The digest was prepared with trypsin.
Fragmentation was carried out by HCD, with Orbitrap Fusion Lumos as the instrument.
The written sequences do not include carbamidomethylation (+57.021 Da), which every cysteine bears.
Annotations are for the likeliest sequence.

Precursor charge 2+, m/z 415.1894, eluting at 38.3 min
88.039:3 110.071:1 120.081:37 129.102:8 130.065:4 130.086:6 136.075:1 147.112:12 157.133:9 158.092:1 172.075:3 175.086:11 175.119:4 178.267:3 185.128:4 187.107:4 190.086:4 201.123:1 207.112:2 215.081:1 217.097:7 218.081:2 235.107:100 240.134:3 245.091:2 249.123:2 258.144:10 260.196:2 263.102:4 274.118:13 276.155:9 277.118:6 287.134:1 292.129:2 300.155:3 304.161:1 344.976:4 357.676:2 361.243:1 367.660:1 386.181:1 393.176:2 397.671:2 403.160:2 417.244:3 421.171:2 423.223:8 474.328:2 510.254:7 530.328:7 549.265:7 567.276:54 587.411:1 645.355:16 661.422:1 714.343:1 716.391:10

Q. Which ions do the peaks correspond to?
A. [(147.112, "y1"), (276.155, "y2"), (423.223, "y3"), (510.254, "y4"), (567.276, "y5"), (714.343, "y6"), (357.676, "y6(2+)"), (263.102, "b2"), (129.102, "y1-H2O"), (130.086, "y1-NH3"), (258.144, "y2-H2O"), (549.265, "y5-H2O"), (245.091, "b2-H2O"), (88.039, "a1"), (235.107, "a2"), (292.129, "a3"), (249.123, "internal-FE-CO"), (277.118, "internal-FE"), (421.171, "internal-GSFE"), (120.081, "imm F")]

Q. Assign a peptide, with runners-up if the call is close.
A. DFGSFEK 0.99

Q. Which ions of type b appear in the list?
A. b2.

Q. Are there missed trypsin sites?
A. No.

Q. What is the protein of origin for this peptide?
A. Superoxide dismutase (SOD2, A0A096MTR8, Papio anubis), residues 147 to 153.

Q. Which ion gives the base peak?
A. What appears at m/z 235.107 is a2, namely the first 2 residues (DF), charge 1+, minus CO.